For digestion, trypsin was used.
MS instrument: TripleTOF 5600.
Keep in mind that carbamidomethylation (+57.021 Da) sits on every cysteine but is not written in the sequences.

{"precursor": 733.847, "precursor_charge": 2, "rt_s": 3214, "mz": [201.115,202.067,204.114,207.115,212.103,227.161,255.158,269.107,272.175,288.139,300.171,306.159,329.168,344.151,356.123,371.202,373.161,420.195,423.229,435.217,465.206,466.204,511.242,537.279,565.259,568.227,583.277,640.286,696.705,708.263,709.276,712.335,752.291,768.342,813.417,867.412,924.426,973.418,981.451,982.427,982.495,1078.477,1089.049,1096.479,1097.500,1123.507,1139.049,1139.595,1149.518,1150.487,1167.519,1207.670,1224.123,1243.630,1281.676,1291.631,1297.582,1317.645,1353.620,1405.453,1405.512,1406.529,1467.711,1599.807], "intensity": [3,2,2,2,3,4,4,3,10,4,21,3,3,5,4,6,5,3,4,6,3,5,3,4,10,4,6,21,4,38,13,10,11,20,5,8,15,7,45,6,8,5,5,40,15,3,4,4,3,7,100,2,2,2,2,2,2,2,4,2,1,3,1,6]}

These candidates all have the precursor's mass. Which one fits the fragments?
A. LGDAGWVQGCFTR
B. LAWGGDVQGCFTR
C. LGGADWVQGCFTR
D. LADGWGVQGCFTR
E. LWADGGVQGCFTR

E

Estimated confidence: 99%
Identified fragments: 423.229 y3, 640.286 y5, 768.342 y6, 867.412 y7, 924.426 y8, 981.451 y9, 1096.479 y10, 1167.519 y11, 1353.620 y12, 300.171 b2, 371.202 b3, 565.259 y4-18, 1078.477 y10-18, 1149.518 y11-18, 1150.487 y11-17, 272.175 a2